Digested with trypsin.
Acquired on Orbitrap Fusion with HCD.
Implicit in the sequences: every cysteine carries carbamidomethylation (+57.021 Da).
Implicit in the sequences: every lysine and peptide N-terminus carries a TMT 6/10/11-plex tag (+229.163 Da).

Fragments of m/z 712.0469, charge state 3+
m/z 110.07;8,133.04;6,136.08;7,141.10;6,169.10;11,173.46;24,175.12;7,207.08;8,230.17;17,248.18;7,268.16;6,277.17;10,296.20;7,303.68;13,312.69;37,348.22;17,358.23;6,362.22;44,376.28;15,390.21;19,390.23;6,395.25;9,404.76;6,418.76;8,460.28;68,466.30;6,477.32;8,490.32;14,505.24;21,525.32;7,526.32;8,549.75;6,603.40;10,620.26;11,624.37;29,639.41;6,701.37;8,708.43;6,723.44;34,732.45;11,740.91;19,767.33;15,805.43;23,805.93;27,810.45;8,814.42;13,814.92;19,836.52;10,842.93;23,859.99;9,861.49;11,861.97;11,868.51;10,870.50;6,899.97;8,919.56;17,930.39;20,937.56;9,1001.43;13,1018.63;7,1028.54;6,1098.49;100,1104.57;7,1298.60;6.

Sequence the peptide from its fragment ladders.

Precursor m/z 712.0469 at 3+ works out to 2133.119 Da neutral mass.

y series, read from the C-terminus, starting from water plus a proton (19.018):
y1 175.12: +156.10 = R
y3 390.21: +215.09 = maybe N + T, or Q + S; order not shown
y4 505.24: +115.03 = D
y5 620.26: +115.02 = possibly D
y6 767.33: +147.07 = F
y7 930.39: +163.06 = Y
y8 1001.43: +71.04 = A
y9 1098.49: +97.06 = P
y11 1298.60: +200.11 = maybe L/I + S, or T + V; order not shown
Final y -> MH+: 835.53 = unidentified residues

Reading the b ions from the N-terminus, with a proton (1.007) as the start:
b2 466.30: +465.29 = maybe H + V, after taking off the terminal +229.16; order not shown
b4 624.37: +158.07 = maybe A + S, or G + T; order not shown
b5 723.44: +99.07 = V
b6 836.52: +113.08 = L/I
b7 937.56: +101.04 = T

Between the cleavages of b 937.56 and y 1098.49, by the precursor mass: 99.08 = V

That gives (465.29 Da)(158.07 Da)VLTVPAYF(115.02 Da)D(215.09 Da)R; these steps do not settle the rest. L stands for leucine or isoleucine, which have the same mass.

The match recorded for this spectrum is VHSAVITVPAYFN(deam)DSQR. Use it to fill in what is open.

465.29 = (tmt)-VH (calculated 465.290)
158.07 = SA (calculated 158.069)
115.02 = N(deam) (calculated 115.027)
215.09 = SQ (calculated 215.091)
Whole peptide: calculated 2133.106 Da, measured 2133.119.

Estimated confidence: 99%
Matched peaks:
ion	m/z
y1+	175.12
y3+	390.21
y4+	505.24
y5+	620.26
y6+	767.33
y7+	930.39
y8+	1001.43
y9+	1098.49
y9++	549.75
y11+	1298.60
b2+	466.30
b3++	277.17
b4+	624.37
b4++	312.69
b5+	723.44
b5++	362.22
b6+	836.52
b6++	418.76
b7+	937.56
b3-H2O++	268.16
b4-H2O++	303.68
b7-H2O+	919.56
b7-H2O++	460.28
b8-H2O+	1018.63
int. PA-CO	141.10
int. PA	169.10
immonium H	110.07
immonium Y	136.08
cleaved tag	230.17